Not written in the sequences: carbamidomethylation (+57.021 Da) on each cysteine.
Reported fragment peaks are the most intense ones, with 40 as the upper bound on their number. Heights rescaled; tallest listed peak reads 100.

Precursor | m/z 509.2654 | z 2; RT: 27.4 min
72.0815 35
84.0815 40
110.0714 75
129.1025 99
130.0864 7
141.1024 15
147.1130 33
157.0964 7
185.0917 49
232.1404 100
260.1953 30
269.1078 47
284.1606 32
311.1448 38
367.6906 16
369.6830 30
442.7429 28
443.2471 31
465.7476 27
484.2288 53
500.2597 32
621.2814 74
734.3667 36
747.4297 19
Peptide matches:
1. SPVLHHDGR, 0.99
Mods: none
Formula: C43H68N16O13
Precursor error: +1.1 ppm
Intensity explained: 60%
Cleavages seen: 6 of 8
Taxon: Pseudomonas putida
Assignments: 72.0815 V immonium | 110.0714 H immonium | 157.0964 a2 | 185.0917 b2 | 232.1404 y2 | 284.1606 b3 | 311.1448 y5++ | 367.6906 y6++ | 465.7476 y8++ | 484.2288 y4 | 500.2597 p-H2O++ | 621.2814 y5 | 734.3667 y6

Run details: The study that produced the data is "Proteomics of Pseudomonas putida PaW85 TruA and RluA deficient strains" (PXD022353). Sampled organism(s): Pseudomonas putida KT2440. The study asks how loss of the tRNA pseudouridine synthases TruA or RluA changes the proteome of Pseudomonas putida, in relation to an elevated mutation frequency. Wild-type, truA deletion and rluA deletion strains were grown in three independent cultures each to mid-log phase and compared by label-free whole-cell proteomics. Conditions of this sample: strain: PaW85 (KT2440 isogenic); material: whole cells; genotype: truA deletion; medium: M9 glucose + casamino acids; time: mid-log phase. Digestion of the proteins employed trypsin. The peptides were measured on LTQ Orbitrap XL.